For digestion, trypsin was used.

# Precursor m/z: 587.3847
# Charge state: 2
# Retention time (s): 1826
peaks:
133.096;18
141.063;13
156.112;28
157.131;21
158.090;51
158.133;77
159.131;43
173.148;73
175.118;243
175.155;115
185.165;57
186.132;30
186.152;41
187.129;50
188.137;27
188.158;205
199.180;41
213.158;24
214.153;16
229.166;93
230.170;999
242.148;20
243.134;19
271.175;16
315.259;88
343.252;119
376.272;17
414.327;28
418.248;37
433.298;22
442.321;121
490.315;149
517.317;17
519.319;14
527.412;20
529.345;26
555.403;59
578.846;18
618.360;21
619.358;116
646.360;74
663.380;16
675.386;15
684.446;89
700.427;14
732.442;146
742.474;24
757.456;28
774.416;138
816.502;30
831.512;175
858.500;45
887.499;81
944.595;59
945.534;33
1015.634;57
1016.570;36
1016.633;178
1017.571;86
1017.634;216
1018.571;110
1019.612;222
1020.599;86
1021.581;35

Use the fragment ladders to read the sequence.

The precursor appears at m/z 587.3847 with charge 2+; its neutral mass is 1172.755 Da.

y series read C-terminus first; origin at water plus a proton (19.018):
y1 376.272: +357.254 = K(+229.16)
y2 433.298: +57.026 = G
y3 490.315: +57.017 = G
y4 619.358: +129.043 = E
y5 732.442: +113.084 = L/I
y6 831.512: +99.070 = V
Last y ion to MH+: 342.25 = L/I with the terminal +229.16

From a start of one proton (1.007), the b ions read from the N-terminal end:
b1 343.252: +342.245 = L/I with the terminal +229.16
b2 442.321: +99.069 = V
b3 555.403: +113.082 = L/I
b4 684.446: +129.043 = E
Last b ion to whole peptide (MH+, less water): 471.31 = possibly K(+229.16) + N

The matching peptide is [TMT6plex]-IVIEGGK[TMT6plex]; 1172.753 Da is its calculated mass. Note that the steps do not separate L from I.

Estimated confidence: firm
Annotated peaks:
  376.272 y1
  433.298 y2
  490.315 y3
  619.358 y4
  732.442 y5
  831.512 y6
  343.252 b1
  442.321 b2
  555.403 b3
  684.446 b4
  315.259 a1
  414.327 a2
  527.412 a3
  230.170 tag ion